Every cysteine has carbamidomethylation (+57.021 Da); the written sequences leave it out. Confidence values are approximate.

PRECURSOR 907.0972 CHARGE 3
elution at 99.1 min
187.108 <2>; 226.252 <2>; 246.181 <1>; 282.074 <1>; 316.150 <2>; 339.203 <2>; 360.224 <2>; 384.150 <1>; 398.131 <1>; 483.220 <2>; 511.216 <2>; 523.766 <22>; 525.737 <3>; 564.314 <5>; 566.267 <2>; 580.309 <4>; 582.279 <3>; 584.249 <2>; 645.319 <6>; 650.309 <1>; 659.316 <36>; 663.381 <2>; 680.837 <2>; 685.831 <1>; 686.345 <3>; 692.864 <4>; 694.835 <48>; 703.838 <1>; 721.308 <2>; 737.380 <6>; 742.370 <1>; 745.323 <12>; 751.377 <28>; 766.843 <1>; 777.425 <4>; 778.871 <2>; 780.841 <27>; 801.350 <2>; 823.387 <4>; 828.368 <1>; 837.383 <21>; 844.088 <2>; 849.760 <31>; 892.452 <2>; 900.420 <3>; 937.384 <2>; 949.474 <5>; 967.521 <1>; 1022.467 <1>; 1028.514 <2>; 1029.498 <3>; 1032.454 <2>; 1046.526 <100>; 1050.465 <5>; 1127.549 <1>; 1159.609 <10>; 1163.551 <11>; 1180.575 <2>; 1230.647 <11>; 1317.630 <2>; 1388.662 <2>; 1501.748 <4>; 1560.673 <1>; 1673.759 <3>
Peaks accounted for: 745.323 is y12++; 1560.673 is y13; 780.841 is y13++; 1673.759 is y14; 837.383 is y14++; 339.203 is b4; 828.368 is y14-H2O++; 680.837 is b14-NH3++
Sequences that fit:
* GPAIGS(+79.97)QGKVALAFEDNCAS(+79.97)KIGIR 0.60
* other 0.40

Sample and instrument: The sample was sourced from Arabidopsis thaliana. The study tracks how the Arabidopsis phosphoproteome responds to abscisic acid over time in shoots and roots. Two-week-old wild-type Col-0 seedlings were treated with 50 µM ABA for 0, 15, 30 and 90 min, with three independent biological replicates per condition. The sample: strain: Col-0; genotype: wild type; material: root; treatment: abscisic acid (ABA); dose: 50 µM; time: 0 min; extract: phosphopeptide enrichment (HAMMOC). For digestion, trypsin was used. Precursors were fragmented using HCD; instrument: Q Exactive.